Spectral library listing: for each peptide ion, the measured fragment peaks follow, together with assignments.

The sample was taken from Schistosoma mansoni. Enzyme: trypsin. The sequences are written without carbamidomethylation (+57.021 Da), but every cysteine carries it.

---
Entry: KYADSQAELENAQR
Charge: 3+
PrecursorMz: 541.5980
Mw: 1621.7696
mz_values: [617.300,730.384,711.415,488.258,893.399,693.319,764.354,175.119,582.289,859.425,129.102,243.109,478.229,930.458,1606.147,374.214,129.066,407.229,654.394,272.171,197.128,822.454,411.162,226.082,600.277,841.416,599.289,286.152,303.178,394.136,255.145,201.087,215.139,497.283,260.135,524.246,198.663,216.097,471.231,283.104,564.280,547.252,366.140,839.474,507.220,300.130,401.544,158.092,1605.916,243.133,428.188,297.119,876.369,147.113,713.358,875.383,842.408,363.201,675.308,747.330,402.163,454.204,676.297,401.508]
intensity_values: [100,91,72,72,39,35,32,29,29,26,26,23,22,21,17,16,13,13,12,12,12,11,11,11,11,11,11,10,10,9,9,9,9,9,9,9,9,8,8,7,7,7,7,7,7,6,6,6,6,6,6,5,5,5,4,4,4,4,4,4,4,4,3,3]
ann: ["y5","y6",null,"y4","b8","b6","b7","y1",null,"y7",null,null,"b4","y8",null,"y3",null,null,null,null,null,null,null,null,"y5-NH3","y7-H2O","y5-H2O","y2-NH3","y2",null,null,"internal AE","internal EL-CO",null,null,null,null,"internal SQ","y4-NH3",null,"y10-H2O++","b5-H2O",null,null,null,null,null,"y1-NH3",null,"internal EL",null,null,"b8-NH3",null,"y6-NH3","b8-H2O",null,"b3","b6-H2O","b7-NH3","internal ADSQ",null,"b6-NH3",null]
Match confidence: 0.99

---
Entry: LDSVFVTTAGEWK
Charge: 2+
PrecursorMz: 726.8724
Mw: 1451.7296
mz_values: [1038.524,792.387,298.140,229.118,891.454,333.192,691.341,590.293,120.081,830.402,316.149,110.071,519.257,175.119,129.102,201.123,136.076,159.113,369.213,159.092,284.125,191.085,143.082,247.144,102.055,396.560,849.387,130.086,219.149,396.588,396.525,200.103,1093.456,270.108,976.523,964.423,736.304,492.238,147.113,1287.191,187.072,396.484,299.171,1094.477,303.528,104.053,256.130,258.108,183.112,1062.192,157.097,1082.116,396.611,826.724,543.315,159.076,444.226,857.413,341.145,397.208,788.399,405.763,101.071,187.107]
intensity_values: [100,72,59,44,41,38,33,32,31,31,29,29,27,24,23,23,22,21,21,19,18,18,16,14,13,13,13,13,13,13,12,12,12,11,10,10,10,10,9,9,9,9,9,9,8,8,8,8,8,7,7,7,7,7,7,7,7,6,6,6,6,6,6,6]
ann: ["y9","y7","b3-H2O","b2","y8","y2","y6","y5","imm F",null,"b3",null,"y4",null,"y1-H2O","a2",null,"internal SV-CO",null,"imm W",null,null,null,"internal VF","imm E",null,null,"y1-NH3","internal VF-CO",null,null,null,null,null,null,null,null,null,"y1",null,"internal GE",null,null,null,null,null,null,"internal AGE",null,null,null,null,null,null,null,"internal GE-CO","y3-H2O",null,null,"b4-H2O",null,null,null,"internal SV"]
Match confidence: 0.99

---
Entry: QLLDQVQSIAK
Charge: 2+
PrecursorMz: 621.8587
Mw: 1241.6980
mz_values: [120.081,201.123,129.102,729.387,214.155,229.118,197.128,147.113,110.071,196.144,175.119,218.149,446.272,101.071,130.086,136.076,171.173,888.478,1001.565,418.266,561.297,244.092,383.191,102.055,173.128,546.325,224.139,645.393,129.066,242.149,169.133,357.176,452.248,149.023,756.423,243.133,183.113,183.149,173.092,185.092,87.100,313.186,228.134,215.138,529.300,200.139,1030.539,629.322,298.175,115.087,244.165,847.469,225.123,343.160,141.066,300.155,580.312,943.523,807.426,211.144,338.209,88.040,1224.686,199.108]
intensity_values: [100,100,84,75,70,66,61,57,49,41,41,41,40,38,35,35,32,31,29,29,28,26,24,22,22,21,20,19,19,18,18,18,17,17,16,15,15,15,15,15,14,14,14,13,13,13,13,13,12,12,12,12,12,12,11,11,11,11,11,10,10,10,10,10]
ann: [null,"y2-NH3","y1-H2O",null,"a2",null,null,"y1",null,null,null,"y2",null,"a1","y1-NH3",null,null,"y8","y9","y4",null,null,null,null,null,"y5","b2-H2O","y6",null,"b2",null,"internal LDQ","b4-H2O",null,"y7-NH3",null,null,null,null,null,null,null,null,null,"y5-NH3","y2-H2O",null,null,null,null,null,null,"b2-NH3","internal DQV",null,null,"b5-H2O",null,null,null,"b3-NH3","imm D",null,null]
Match confidence: 0.99

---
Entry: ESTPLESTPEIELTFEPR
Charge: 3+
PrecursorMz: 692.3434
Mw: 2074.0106
mz_values: [687.369,649.332,272.172,762.417,891.461,548.284,1230.631,1577.156,227.103,340.187,914.494,175.119,1004.540,509.282,522.304,933.445,801.455,750.415,157.134,211.144,243.135,183.150,228.135,445.209,733.332,394.325,300.120,469.230,1046.536,288.204,199.108,510.258,401.215,147.112,215.139,492.247,916.438,374.172,1071.483,662.298,1577.413,1971.041,412.220,800.455,873.443,397.173,173.128,317.176,200.140,1189.620,409.209,201.123,185.129,528.265,621.371,199.181,597.121,394.293,341.218,1048.526,639.299,299.135,221.129,827.374]
intensity_values: [100,89,81,70,53,43,38,34,30,30,25,25,24,20,20,18,16,16,16,16,15,14,14,13,13,12,12,12,11,11,11,10,10,10,9,9,9,9,9,8,8,7,6,6,6,6,6,6,6,6,6,5,5,5,5,5,5,5,5,5,5,5,5,5]
ann: [null,"y5","y2","y6","y7","y4","y10",null,"internal PE","internal PLE",null,"y1","y8",null,null,null,null,null,null,"internal PL","internal LE","internal PL-CO",null,null,null,null,"b3-H2O","internal PEIE",null,null,"internal TP","b5-H2O","y3",null,"internal LT",null,null,"internal FEP","b10",null,null,null,null,null,"y7-H2O","b4-H2O",null,null,null,null,null,null,null,"b5",null,null,null,null,null,null,"b6-H2O",null,null,"b8-H2O"]
Match confidence: 0.99